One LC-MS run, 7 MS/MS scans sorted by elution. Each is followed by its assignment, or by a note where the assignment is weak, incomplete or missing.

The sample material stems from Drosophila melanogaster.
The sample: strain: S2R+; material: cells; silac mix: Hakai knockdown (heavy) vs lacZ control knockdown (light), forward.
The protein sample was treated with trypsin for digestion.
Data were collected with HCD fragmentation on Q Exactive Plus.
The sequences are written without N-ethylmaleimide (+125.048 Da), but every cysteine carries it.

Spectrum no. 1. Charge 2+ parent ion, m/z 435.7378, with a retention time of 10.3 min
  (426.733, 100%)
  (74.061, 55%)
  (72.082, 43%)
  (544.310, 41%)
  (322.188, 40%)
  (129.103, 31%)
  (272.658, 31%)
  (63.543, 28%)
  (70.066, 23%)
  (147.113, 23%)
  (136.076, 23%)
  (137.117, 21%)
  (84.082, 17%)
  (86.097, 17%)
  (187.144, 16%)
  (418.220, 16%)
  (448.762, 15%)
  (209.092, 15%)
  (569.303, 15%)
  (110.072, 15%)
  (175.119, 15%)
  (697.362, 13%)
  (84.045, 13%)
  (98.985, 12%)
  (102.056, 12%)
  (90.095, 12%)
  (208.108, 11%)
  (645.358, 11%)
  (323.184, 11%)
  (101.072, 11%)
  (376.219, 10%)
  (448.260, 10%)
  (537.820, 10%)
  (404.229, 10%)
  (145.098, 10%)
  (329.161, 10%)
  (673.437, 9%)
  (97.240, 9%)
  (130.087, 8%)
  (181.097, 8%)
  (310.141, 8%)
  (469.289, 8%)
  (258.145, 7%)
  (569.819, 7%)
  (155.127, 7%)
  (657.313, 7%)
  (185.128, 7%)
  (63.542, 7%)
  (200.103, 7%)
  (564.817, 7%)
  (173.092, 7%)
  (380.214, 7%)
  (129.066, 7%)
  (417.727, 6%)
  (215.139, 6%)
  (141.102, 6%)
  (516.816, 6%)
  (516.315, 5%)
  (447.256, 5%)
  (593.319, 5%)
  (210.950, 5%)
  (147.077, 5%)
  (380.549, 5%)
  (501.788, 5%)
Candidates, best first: {"QPTPATQK": 0.90}
Modified residues: none | Precursor error: +0.4 ppm | Backbone bonds with an ion: 5 of 7 | Order not fixed by the main ion series: Q1-P2, T6-Q7
Ions assigned:
70.066 immonium P
74.061 immonium T
84.045 immonium Q-NH3
84.082 immonium K-NH3
101.072 a1
129.103 y1-H2O
130.087 y1-NH3
147.113 y1
208.108 b2-H2O
209.092 b2-NH3
258.145 y2-NH3
272.658 y5++
310.141 b3-NH3
323.184 y6++
376.219 y3
426.733 precursor-H2O++
447.256 y4
544.310 y5
645.358 y6

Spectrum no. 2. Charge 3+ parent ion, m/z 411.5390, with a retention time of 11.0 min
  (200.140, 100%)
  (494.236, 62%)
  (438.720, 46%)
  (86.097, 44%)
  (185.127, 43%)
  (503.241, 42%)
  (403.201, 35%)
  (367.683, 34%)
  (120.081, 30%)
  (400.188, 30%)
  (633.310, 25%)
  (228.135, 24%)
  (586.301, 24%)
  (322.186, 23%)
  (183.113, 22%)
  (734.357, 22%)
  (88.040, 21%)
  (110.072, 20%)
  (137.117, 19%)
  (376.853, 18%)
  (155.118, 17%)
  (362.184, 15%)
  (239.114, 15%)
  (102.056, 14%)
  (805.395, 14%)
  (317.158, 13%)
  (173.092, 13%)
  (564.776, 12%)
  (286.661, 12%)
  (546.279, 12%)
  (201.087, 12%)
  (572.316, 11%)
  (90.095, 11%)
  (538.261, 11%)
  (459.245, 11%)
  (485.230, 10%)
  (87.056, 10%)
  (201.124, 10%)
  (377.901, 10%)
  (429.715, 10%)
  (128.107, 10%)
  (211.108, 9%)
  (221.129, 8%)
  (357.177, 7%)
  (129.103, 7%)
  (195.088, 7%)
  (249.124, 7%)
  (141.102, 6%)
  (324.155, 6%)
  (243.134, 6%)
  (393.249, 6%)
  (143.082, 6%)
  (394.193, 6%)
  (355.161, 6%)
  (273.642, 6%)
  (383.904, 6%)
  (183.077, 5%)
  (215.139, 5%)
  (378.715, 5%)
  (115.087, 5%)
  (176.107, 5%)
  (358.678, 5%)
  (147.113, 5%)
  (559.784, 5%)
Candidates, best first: no peptide assigned

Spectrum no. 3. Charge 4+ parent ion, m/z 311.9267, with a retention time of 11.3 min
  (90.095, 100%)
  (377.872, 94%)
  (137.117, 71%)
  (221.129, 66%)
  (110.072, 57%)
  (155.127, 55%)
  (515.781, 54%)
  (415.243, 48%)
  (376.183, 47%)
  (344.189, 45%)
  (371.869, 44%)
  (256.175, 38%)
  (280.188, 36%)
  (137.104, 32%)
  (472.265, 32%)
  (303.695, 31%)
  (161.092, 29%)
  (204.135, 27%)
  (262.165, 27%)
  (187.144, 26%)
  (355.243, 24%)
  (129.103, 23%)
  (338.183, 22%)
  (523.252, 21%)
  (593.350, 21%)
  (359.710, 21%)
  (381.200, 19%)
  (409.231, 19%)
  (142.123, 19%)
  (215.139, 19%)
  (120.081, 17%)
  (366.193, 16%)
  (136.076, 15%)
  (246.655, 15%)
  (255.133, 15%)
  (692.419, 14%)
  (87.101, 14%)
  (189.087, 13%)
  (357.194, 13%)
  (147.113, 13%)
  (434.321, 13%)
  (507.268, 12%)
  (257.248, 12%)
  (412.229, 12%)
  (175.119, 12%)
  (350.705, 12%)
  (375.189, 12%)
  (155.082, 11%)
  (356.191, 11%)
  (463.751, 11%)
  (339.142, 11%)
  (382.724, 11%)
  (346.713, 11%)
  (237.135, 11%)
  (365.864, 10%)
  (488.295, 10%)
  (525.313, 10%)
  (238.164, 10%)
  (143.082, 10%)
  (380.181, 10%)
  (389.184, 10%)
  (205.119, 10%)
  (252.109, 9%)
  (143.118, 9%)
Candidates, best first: unidentified

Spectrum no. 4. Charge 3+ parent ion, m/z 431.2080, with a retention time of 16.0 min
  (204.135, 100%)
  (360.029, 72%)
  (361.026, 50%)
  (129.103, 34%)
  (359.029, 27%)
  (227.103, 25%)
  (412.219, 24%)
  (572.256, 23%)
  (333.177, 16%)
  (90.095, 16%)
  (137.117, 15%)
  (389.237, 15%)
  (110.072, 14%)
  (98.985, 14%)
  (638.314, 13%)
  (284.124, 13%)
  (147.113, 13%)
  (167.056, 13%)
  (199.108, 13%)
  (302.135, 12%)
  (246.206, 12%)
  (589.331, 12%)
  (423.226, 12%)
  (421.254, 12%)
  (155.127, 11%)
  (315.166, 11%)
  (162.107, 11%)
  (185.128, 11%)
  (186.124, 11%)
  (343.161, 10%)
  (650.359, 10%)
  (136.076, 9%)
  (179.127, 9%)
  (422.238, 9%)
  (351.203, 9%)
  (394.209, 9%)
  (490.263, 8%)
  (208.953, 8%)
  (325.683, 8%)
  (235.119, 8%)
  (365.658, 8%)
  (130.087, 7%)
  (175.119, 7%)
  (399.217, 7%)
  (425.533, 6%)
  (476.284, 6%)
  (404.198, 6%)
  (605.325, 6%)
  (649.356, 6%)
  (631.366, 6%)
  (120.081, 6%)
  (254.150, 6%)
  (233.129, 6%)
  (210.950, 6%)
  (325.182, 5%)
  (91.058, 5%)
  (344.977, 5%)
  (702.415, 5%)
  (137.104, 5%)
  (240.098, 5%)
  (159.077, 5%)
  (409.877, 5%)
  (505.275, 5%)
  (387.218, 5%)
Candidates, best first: unknown

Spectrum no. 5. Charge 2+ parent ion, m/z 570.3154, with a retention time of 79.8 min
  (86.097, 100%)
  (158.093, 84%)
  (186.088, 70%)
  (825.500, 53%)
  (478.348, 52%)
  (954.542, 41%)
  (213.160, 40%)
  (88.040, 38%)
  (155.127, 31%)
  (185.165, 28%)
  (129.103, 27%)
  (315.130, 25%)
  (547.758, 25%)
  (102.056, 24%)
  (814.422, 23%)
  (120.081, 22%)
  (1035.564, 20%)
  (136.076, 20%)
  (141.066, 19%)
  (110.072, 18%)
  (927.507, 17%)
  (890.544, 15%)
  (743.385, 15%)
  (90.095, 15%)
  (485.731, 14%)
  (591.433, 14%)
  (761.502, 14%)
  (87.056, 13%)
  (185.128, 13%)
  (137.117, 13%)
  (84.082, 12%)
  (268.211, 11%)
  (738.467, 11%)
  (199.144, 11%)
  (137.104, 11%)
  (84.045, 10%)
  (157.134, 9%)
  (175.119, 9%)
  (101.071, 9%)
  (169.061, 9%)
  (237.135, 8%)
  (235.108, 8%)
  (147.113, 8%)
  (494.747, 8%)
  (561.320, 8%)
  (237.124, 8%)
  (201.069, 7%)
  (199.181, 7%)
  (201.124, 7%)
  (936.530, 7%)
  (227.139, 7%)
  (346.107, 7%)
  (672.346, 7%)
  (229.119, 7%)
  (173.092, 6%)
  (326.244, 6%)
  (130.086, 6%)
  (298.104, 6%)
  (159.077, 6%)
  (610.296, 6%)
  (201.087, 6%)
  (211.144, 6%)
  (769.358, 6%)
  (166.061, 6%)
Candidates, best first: {"ANESLRPGAPK": 0.60, "something else": 0.40}
Ions assigned:
84.045 immonium E-H2O
84.082 immonium K-NH3
86.097 immonium L/I
87.056 immonium N
102.056 immonium E
129.103 y1-H2O
130.086 y1-NH3
147.113 y1
158.093 a2
169.061 b2-NH3
186.088 b2
227.139 y2-NH3
298.104 b3-NH3
315.130 b3
738.467 y7
825.500 y8
936.530 y9-H2O
954.542 y9

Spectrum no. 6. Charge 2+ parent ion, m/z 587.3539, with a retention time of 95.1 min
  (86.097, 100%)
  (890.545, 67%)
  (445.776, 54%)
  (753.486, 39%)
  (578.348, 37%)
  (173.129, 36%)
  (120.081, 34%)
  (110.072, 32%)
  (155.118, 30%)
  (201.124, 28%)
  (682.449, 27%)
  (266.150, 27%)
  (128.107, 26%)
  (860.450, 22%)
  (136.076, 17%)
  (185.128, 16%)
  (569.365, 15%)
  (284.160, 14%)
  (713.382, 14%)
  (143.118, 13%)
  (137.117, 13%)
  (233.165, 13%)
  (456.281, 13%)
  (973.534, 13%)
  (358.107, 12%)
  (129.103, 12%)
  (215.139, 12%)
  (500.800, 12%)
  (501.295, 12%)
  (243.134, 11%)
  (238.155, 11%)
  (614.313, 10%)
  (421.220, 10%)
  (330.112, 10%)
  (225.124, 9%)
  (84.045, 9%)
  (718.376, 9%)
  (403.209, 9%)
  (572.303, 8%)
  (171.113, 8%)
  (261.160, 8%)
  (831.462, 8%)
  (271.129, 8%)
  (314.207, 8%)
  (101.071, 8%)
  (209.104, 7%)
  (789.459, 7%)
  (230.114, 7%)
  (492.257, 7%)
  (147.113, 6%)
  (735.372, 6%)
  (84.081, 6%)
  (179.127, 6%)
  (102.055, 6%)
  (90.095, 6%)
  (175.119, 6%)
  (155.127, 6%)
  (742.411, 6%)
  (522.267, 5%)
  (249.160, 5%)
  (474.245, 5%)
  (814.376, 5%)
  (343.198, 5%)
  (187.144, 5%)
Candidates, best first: unidentified

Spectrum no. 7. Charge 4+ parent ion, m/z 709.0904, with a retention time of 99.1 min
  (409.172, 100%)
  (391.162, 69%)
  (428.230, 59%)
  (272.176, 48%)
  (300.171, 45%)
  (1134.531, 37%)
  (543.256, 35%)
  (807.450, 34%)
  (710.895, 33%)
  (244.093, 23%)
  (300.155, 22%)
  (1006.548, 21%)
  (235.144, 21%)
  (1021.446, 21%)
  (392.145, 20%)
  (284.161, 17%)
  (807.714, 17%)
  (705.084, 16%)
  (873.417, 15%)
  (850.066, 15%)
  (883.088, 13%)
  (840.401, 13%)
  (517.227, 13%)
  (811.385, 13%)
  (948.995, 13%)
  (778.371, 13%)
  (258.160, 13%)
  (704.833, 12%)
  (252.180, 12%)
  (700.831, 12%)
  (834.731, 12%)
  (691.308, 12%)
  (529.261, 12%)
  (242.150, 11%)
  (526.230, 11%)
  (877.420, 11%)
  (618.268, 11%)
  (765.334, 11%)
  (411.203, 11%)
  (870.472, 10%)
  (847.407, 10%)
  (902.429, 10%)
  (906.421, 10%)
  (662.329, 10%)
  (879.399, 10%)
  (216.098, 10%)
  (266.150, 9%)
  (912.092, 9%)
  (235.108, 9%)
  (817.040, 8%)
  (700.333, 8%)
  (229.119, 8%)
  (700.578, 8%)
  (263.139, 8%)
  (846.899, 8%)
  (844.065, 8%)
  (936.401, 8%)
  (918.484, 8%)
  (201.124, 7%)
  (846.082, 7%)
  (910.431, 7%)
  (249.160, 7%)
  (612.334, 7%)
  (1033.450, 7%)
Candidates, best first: unknown